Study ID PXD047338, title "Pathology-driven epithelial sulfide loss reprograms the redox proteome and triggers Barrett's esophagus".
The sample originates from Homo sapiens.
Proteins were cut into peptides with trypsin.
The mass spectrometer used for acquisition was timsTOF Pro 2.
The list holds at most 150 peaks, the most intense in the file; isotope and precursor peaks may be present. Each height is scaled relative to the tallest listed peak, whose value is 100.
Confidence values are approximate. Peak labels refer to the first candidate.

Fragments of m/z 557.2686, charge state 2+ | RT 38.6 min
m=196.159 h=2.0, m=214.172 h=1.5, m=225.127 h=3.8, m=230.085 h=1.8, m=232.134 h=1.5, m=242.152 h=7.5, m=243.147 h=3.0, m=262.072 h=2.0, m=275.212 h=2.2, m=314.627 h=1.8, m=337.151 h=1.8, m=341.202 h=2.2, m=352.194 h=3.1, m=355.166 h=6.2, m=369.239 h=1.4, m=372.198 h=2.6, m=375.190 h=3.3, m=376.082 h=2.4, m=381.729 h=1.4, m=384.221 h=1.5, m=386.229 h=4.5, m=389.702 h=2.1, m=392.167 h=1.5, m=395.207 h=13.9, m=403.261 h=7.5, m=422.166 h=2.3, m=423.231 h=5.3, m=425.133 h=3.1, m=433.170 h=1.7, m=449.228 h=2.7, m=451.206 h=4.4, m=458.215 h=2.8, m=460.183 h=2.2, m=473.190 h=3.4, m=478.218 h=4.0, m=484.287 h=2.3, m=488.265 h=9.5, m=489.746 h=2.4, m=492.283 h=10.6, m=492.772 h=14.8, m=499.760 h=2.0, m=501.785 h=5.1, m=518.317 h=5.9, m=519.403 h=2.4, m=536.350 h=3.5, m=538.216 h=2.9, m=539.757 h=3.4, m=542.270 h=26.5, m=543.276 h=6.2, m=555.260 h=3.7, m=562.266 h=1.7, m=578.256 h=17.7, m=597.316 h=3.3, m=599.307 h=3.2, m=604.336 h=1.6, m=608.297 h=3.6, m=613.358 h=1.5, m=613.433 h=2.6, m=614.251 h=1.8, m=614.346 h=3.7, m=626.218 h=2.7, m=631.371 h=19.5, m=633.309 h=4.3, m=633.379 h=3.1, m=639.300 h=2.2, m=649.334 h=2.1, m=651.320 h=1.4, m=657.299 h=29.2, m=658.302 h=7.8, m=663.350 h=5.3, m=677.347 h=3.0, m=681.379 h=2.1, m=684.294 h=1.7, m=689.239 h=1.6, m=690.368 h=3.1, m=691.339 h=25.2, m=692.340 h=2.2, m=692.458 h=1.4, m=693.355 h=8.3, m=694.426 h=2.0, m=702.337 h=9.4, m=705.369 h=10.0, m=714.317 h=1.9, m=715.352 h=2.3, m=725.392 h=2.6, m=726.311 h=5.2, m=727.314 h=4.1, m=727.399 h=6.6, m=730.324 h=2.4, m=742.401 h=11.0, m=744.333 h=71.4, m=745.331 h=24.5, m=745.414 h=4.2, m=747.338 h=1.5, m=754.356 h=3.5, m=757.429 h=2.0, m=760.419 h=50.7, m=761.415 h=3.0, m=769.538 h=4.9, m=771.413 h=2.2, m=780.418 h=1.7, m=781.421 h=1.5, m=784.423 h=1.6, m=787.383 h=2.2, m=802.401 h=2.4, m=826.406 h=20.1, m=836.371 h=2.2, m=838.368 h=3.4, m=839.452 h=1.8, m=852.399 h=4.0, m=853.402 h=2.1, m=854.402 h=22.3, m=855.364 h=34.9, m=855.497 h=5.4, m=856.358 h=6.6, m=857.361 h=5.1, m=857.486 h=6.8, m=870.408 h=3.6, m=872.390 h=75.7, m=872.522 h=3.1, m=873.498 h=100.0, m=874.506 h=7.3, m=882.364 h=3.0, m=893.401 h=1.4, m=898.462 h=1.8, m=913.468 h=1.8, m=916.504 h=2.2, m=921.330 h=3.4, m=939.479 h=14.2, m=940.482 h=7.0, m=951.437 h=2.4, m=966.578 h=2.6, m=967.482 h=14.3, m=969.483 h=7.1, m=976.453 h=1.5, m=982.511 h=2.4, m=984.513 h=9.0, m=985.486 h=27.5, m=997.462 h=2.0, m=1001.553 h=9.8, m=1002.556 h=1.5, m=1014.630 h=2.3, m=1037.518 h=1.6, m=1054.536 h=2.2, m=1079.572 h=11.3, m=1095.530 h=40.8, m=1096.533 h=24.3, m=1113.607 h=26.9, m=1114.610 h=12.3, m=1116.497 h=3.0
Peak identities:
y3	395.207
y4	542.270
y5	657.299
y6	744.333
y7	872.390
y8	985.486
b2	242.152
y5-18	639.300
y6-18	726.311
y7-17	855.364
y8-18	967.482
b2-17	225.127
b3-18	352.194
y4 isotope	543.276
y5 isotope	658.302
y6-18 isotope	727.314
y6 isotope	745.331
Sequence: QLQSDFYGR
Estimated confidence: 99%
Theoretical neutral mass: 1112.5251 Da; Precursor mass error: -2.2 ppm; Matched intensity: 31%; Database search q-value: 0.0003; Order not fixed by the main ion series: Y7-R9